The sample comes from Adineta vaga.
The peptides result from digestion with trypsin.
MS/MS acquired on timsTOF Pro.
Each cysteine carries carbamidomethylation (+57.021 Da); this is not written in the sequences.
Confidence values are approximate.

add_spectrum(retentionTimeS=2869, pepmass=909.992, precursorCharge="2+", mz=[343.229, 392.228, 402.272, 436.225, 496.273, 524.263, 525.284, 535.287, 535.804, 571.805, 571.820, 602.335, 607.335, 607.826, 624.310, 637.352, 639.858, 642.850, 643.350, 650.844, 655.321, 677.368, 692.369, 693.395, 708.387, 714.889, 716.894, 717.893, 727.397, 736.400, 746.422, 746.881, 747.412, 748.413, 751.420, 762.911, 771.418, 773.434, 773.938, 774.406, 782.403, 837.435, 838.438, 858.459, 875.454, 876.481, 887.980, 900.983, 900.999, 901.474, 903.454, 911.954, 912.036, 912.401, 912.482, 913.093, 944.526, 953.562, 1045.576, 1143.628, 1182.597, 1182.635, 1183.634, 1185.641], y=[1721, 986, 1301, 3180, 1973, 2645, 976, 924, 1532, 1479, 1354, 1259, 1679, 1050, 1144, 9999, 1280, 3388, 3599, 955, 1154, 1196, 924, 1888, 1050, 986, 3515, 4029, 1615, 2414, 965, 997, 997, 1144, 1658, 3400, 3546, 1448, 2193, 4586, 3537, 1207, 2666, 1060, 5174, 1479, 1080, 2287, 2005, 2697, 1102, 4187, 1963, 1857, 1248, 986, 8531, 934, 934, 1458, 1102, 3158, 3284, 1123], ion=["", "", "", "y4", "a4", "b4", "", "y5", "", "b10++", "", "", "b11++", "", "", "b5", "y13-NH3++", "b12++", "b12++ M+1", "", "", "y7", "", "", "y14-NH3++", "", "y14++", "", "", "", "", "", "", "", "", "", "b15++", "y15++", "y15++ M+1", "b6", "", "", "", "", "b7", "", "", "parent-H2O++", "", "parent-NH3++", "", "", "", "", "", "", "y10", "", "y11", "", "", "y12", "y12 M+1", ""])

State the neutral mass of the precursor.
Neutral mass = 2 × (m/z − 1.00728) = 1817.969 Da.

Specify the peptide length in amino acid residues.
The peptide has 17 residues.

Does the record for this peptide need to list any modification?
Nope.

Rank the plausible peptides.
CIIHLHTPAVAAVSAMK
Chance of being right: 0.99
Alternatives: -

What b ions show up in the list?
b4, b5, b6, b7, b10, b11, b12 and b15.